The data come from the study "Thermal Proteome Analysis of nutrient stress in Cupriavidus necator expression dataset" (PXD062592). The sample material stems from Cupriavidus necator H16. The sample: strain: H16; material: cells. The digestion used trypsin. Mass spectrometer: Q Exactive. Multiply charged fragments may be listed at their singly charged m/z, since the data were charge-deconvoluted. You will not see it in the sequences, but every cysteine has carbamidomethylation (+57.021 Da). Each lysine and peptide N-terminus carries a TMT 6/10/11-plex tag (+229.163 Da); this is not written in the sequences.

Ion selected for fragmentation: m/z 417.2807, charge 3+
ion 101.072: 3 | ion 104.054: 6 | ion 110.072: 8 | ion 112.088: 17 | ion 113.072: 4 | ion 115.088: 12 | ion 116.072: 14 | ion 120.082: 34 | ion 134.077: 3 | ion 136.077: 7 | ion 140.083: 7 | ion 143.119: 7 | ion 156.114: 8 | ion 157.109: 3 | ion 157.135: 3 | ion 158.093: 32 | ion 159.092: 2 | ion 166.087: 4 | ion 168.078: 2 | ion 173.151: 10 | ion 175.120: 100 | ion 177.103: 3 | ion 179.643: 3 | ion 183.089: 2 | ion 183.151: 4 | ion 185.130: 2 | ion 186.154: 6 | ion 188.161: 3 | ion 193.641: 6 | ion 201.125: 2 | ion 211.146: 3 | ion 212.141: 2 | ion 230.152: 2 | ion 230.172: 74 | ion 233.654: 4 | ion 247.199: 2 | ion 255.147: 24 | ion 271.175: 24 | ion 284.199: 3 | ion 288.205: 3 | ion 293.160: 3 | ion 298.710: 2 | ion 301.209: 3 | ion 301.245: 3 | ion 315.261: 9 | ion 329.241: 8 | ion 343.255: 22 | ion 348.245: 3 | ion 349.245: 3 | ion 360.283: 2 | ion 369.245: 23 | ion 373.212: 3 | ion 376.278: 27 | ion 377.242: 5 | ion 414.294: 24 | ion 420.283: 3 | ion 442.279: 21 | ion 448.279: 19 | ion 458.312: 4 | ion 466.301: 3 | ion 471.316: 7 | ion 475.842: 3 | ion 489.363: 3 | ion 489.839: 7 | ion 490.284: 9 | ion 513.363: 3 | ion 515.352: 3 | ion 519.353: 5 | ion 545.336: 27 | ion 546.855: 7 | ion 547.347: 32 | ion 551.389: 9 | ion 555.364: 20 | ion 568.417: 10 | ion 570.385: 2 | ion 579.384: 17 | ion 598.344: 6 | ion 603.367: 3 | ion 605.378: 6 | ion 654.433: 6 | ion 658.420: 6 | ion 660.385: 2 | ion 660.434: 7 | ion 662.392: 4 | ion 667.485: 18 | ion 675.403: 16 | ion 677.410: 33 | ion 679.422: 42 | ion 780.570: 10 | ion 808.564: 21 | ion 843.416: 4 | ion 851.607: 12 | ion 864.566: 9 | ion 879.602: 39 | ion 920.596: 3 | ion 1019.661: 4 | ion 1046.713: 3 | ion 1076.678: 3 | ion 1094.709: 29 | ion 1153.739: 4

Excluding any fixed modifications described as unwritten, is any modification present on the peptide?
Modifications to report: none.

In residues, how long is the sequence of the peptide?
9 residues long.

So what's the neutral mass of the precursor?
1248.820 Da [(m/z − 1.00728) × 3].

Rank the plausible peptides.
RPLVLAVPR
How sure: almost certain, 99%

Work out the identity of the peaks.
175.120 [y1], 442.279 [y4], 555.364 [y5], 654.433 [y6], 864.566 [y8], 193.641 [b1^2+], 298.710 [b3^2+], 348.245 [b4^2+], 808.564 [b5], 879.602 [b6], 489.839 [b7^2+], 157.109 [y1-H2O], 158.093 [y1-NH3], 255.147 [y2-NH3], 466.301 [b2-NH3], 233.654 [b2-NH3^2+], 579.384 [b3-NH3], 568.417 [a3], 780.570 [a5], 851.607 [a6], 284.199 [internal-VLA], 112.088 [imm R-NH3], 230.172 [cleaved tag]

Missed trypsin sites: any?
None present.

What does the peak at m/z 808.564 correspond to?
The ion b5 gives the peak at m/z 808.564; it corresponds to the first 5 residues (RPLVL), charge 1+.

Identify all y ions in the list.
y1, y4, y5, y6 and y8.

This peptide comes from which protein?
Phosphoribosyl transferase (prsT, Q0KA72), residues 24 to 32.